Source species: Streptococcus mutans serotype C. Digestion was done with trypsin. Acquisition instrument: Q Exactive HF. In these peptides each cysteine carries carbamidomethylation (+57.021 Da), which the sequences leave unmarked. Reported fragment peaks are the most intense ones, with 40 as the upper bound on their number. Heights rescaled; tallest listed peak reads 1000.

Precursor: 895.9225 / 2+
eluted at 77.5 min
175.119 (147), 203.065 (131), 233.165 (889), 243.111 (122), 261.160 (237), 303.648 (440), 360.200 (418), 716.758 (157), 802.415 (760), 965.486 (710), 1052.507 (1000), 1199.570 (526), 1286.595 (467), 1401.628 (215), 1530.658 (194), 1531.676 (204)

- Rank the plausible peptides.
  LFEDSFSYSNQLGQR
Match confidence: 0.99

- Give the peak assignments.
  y9 1052.507 | a2 233.165 | y7 802.415 | y8 965.486 | y10 1199.570 | y11 1286.595 | y3 360.200 | b2 261.160 | y12 1401.628 | y13 1530.658 | y1 175.119 | internal-DS 203.065